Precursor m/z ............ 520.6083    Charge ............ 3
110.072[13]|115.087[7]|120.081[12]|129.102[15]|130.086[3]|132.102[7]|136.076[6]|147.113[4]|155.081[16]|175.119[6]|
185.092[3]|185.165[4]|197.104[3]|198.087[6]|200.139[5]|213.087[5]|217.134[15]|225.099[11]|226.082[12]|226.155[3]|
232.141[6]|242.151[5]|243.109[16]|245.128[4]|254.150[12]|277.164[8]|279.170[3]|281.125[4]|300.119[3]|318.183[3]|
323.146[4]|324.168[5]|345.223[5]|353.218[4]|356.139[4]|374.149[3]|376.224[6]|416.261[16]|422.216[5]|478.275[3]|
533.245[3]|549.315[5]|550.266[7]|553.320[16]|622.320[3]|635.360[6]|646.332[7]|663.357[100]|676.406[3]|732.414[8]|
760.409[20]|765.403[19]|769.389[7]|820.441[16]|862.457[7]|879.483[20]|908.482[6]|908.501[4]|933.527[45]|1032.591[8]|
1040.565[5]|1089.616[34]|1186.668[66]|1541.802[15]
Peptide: [-17.0265]-QNMPGVINGIHALGR, probability 90%
Elemental formula: C67H110N22O19S | Share of listed intensity explained: 39% | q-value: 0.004 | Protein match: Transgelin (NEMVEDRAFT_v1g161196, A7RPC0) | Position in protein: 115-129 | Organism: Nematostella vectensis | Neutral mass: 1558.803 Da | Residues whose order the peaks leave open: Q1-N2, M3-I10
Fragment matches: imm(H) at 110.07, y(1) at 175.12, a(2) at 198.09, b(2) at 226.08, y(2) at 232.14, int ALG at 242.15, int PGV at 254.15, y(5)²⁺ at 277.16, y(3) at 345.22, y(4) at 416.26, int NGIH at 422.22, y(5) at 553.32, y(8)-NH3 at 820.44, y(9)-NH3 at 933.53, y(10)-NH3 at 1032.59, y(11)-NH3 at 1089.62, y(12)-NH3 at 1186.67

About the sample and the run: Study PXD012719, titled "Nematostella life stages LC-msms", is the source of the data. Source organism: Nematostella vectensis. The protease here was trypsin. Instrument = Q Exactive. These are deconvoluted peaks, so an ion of higher charge, the precursor included, can appear at its 1+ m/z.